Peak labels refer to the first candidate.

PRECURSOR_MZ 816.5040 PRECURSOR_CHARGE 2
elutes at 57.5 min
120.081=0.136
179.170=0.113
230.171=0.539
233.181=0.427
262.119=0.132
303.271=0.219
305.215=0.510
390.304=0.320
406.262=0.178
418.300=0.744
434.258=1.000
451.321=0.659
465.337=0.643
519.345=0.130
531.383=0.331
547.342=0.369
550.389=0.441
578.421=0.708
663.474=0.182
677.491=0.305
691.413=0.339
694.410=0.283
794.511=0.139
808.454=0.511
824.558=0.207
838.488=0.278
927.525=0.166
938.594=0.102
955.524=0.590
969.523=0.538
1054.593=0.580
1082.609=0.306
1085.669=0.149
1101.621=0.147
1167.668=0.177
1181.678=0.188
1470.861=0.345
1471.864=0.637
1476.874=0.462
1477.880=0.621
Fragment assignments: 451.321 y1, 550.389 y2, 663.474 y3, 794.511 y4, 1101.621 y6, 418.300 b1, 531.383 b2, 691.413 b3, 838.488 b4, 969.523 b5, 1082.609 b6, 1181.678 b7, 390.304 a1, 120.081 Imm-F, 305.215 intact tag
Putative peptide: [TMTpro]-LLC[Carbamidomethyl]FMIVK[TMTpro], probability 0.90
Modified residues: a TMTpro tag on the N-terminus, carbamidomethylation on C3 and a TMTpro tag on K8
Chemical formula: C64[13C]14H132N12[15N]4O16S2
Monoisotopic mass: 1630.9800 Da
Bond coverage: 7 of 7
Source protein: WASH complex subunit 5 (WASHC5, Q12768)
Neutral mass: 1630.993 Da

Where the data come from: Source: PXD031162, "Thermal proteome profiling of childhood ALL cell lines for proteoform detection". Sample from Homo sapiens. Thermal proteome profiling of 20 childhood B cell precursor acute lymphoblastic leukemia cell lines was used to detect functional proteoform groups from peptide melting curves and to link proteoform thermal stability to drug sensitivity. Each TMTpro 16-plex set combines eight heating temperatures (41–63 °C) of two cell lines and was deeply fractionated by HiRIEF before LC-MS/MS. Conditions of this sample: material: cells; health: childhood B cell precursor acute lymphoblastic leukemia; extract: soluble protein after heat treatment; fraction: 56. The digest was prepared with trypsin. Instrument: Q Exactive HF, HCD.